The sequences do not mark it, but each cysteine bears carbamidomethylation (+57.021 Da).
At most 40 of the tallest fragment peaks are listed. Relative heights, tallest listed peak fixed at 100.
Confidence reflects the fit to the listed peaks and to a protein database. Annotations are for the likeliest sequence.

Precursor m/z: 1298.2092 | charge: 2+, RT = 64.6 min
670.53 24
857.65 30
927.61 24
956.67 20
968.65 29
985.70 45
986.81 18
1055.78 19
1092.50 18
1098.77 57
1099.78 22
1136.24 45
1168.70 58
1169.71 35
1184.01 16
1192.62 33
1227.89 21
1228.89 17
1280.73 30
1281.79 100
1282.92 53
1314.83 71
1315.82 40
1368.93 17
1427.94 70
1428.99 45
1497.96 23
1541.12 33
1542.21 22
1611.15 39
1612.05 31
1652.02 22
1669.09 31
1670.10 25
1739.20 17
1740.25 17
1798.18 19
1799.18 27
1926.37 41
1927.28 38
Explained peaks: b12 1281.79 | y11 1314.83 | y12 1427.94 | b11 or b21(2+) 1168.70 | y9 1098.77 | b12 13C 1282.92 | y8 985.70 | y12 13C 1428.99 | y17 1926.37 | y11 13C 1315.82 | b15 1611.15 | y17 13C 1927.28 | y13 1541.12 | y21(2+) 1192.62 | y14 1669.09 | b15 13C 1612.05 | y7 857.65 | y8-NH3 968.65 | y14 13C 1670.10 | b6 670.53 | b9 927.61 | b14 1497.96 | y14-NH3 1652.02 | y13 13C 1542.21 | y9 13C 1099.78 | y10 1227.89 | y15 1798.18 | b10 1055.78 | y8 13C 986.81 | y19(2+) 1092.50 | b16 13C 1740.25 | y10 13C 1228.89 | b16 1739.20 | b13 1368.93
ID: LVLSKEGAEQIISEIQNQLQNLK
ID confidence: very high, 99%
PTMs: none; Elemental formula: C113H195N31O38; Precursor mass error: -9.3 ppm; Cleavages seen: 12 of 22; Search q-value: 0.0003; Source protein: Transition state regulatory protein AbrB (abrB, P08874); Protein positions: 74-96; Protein's organism: Bacillus subtilis; Measured neutral mass: 2594.404 Da; Order taken from the database: L1-V2, L3-S4, K5-E6, G7-A8, N17-K23

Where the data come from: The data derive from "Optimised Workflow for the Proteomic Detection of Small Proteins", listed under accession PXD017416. Sample organism: Bacillus subtilis subsp. subtilis str. 168. Experimental condition: strain: 168 trp+; material: cells (intracellular proteins); extract: Arg-C digest; method: LTQ Orbitrap Elite, CID. Fragmented by CID. Expect fragment mass errors of up to 0.5 m/z.